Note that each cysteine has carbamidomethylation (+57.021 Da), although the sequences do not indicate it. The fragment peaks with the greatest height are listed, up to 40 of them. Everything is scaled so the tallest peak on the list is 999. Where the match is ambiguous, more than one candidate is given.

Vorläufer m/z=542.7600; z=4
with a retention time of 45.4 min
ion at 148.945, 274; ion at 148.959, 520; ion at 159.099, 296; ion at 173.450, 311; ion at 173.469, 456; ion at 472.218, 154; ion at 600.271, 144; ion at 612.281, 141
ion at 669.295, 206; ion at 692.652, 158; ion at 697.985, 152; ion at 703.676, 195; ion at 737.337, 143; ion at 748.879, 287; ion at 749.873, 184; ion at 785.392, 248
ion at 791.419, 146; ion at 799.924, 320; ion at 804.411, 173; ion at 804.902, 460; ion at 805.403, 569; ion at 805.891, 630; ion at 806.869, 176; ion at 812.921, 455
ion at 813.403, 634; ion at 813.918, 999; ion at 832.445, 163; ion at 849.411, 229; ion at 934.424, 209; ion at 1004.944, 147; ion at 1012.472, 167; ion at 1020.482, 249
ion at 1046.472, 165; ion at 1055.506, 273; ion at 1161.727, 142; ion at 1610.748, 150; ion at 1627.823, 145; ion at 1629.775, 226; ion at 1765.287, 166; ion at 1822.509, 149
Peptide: ERLTVSEDGSQVNHQEDPK
Conf.: about even, 60%
Other possibilities: something unlisted - about even, 40%
Ions assigned: 472.218 (z4) | 600.271 (z5) | 737.337 (z6) | 669.295 (z12²⁺) | 832.445 (c7) | 785.392 (c14²⁺) | 849.411 (c15²⁺)

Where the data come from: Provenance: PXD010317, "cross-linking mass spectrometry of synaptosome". The material is from Mus musculus. The sample: run type: fraction series; strain: C57BL/6; material: hippocampus; extract: synaptosome fraction; treatment: DSSO cross-linking; fraction: SCX fraction 18. Protein digestion was performed with trypsin. Fragment spectra were generated by ETD and measured on LTQ Orbitrap Elite.